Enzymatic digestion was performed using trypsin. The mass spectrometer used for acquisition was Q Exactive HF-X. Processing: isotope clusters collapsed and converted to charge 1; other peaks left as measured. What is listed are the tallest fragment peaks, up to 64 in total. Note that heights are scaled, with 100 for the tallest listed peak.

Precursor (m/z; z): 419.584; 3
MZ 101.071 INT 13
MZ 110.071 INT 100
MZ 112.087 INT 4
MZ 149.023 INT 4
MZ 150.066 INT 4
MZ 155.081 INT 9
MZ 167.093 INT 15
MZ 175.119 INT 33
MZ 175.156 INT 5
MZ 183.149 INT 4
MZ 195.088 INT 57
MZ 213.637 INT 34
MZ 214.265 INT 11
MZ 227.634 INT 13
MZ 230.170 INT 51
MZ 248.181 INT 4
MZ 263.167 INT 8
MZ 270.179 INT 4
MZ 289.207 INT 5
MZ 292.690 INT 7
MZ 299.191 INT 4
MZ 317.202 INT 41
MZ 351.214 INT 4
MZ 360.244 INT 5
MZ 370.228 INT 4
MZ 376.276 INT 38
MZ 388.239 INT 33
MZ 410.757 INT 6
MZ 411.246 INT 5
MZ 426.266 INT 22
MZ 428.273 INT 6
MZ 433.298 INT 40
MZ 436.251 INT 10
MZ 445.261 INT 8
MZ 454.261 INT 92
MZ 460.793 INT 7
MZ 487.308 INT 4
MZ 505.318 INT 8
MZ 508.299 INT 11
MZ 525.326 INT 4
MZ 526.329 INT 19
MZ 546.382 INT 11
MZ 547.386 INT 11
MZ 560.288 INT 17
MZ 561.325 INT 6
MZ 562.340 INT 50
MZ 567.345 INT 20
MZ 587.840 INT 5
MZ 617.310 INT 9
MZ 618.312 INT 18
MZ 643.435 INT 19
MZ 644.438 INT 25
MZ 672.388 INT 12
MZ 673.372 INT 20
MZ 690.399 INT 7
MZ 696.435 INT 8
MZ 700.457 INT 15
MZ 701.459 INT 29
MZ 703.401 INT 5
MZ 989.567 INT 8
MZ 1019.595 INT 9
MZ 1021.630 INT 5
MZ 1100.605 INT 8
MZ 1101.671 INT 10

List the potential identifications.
{"(+229.16)-SHLQGEK(+229.16)": "99%"}

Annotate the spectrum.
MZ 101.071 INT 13 immonium Q
MZ 110.071 INT 100 immonium H
MZ 112.087 INT 4 unknown
MZ 149.023 INT 4 unknown
MZ 150.066 INT 4 unknown
MZ 155.081 INT 9 unknown
MZ 167.093 INT 15 unknown
MZ 175.119 INT 33 unknown
MZ 175.156 INT 5 unknown
MZ 183.149 INT 4 unknown
MZ 195.088 INT 57 unknown
MZ 213.637 INT 34 unknown
MZ 214.265 INT 11 unknown
MZ 227.634 INT 13 b2++
MZ 230.170 INT 51 cleaved tag
MZ 248.181 INT 4 unknown
MZ 263.167 INT 8 unknown
MZ 270.179 INT 4 unknown
MZ 289.207 INT 5 a1+
MZ 292.690 INT 7 unknown
MZ 299.191 INT 4 unknown
MZ 317.202 INT 41 b1+
MZ 351.214 INT 4 unknown
MZ 360.244 INT 5 unknown
MZ 370.228 INT 4 unknown
MZ 376.276 INT 38 y1+
MZ 388.239 INT 33 unknown
MZ 410.757 INT 6 unknown
MZ 411.246 INT 5 unknown
MZ 426.266 INT 22 a2+
MZ 428.273 INT 6 unknown
MZ 433.298 INT 40 unknown
MZ 436.251 INT 10 b2-H2O+
MZ 445.261 INT 8 unknown
MZ 454.261 INT 92 b2+
MZ 460.793 INT 7 unknown
MZ 487.308 INT 4 y2-H2O+
MZ 505.318 INT 8 y2+
MZ 508.299 INT 11 unknown
MZ 525.326 INT 4 unknown
MZ 526.329 INT 19 unknown
MZ 546.382 INT 11 unknown
MZ 547.386 INT 11 unknown
MZ 560.288 INT 17 unknown
MZ 561.325 INT 6 unknown
MZ 562.340 INT 50 y3+
MZ 567.345 INT 20 b3+
MZ 587.840 INT 5 unknown
MZ 617.310 INT 9 unknown
MZ 618.312 INT 18 unknown
MZ 643.435 INT 19 unknown
MZ 644.438 INT 25 unknown
MZ 672.388 INT 12 y4-H2O+
MZ 673.372 INT 20 y4-NH3+
MZ 690.399 INT 7 y4+
MZ 696.435 INT 8 unknown
MZ 700.457 INT 15 unknown
MZ 701.459 INT 29 unknown
MZ 703.401 INT 5 unknown
MZ 989.567 INT 8 unknown
MZ 1019.595 INT 9 unknown
MZ 1021.630 INT 5 unknown
MZ 1100.605 INT 8 unknown
MZ 1101.671 INT 10 unknown